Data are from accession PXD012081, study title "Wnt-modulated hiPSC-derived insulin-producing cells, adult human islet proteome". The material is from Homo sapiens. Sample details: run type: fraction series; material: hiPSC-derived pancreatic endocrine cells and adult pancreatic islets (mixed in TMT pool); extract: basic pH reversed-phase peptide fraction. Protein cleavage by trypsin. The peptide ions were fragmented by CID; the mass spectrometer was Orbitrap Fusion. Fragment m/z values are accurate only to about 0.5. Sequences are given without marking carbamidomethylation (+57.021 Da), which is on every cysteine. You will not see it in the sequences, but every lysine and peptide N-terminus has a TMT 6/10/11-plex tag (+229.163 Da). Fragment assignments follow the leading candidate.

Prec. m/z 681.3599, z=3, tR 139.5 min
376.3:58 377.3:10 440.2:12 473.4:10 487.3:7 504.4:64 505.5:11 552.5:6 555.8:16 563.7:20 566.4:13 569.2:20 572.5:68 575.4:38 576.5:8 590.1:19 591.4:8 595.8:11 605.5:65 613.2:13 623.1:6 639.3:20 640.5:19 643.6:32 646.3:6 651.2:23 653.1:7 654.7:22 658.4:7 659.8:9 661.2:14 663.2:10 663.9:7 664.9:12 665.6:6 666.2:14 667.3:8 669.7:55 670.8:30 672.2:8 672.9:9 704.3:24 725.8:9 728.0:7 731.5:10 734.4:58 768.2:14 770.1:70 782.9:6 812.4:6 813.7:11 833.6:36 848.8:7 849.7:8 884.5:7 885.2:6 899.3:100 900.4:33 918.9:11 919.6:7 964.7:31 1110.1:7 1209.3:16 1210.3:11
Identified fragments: y1 +K = 376.3; y2 +Q = 504.4; y3 +A = 575.4; y4 +E = 704.3; y8(2+) = 572.5; b3 +FDF = 639.3; b5 +PY = 899.3; b7(2+) +PN = 555.8; b8(2+) +V = 605.5; b9(2+) +E = 669.7; b10(2+) +E = 734.4; b11(2+) +A = 770.1; y2-17 = 487.3; y12(2+) or y5 = 833.6; y2 13C = 505.5; y3 13C = 576.5; b5 13C = 900.4
Peptide matches:
- FDFPYPNVEEAQK (99%)
Calculated monoisotopic mass: 2041.0562 Da
Error: +0.8 ppm
Backbone bonds with an ion: 8 of 12
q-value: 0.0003
Protein: Coiled-coil and C2 domain-containing protein 1A (CC2D1A, Q6P1N0)
Observed mass: 2041.058 Da
Stretches of unproven order: F1-F3, P4-Y5, P6-N7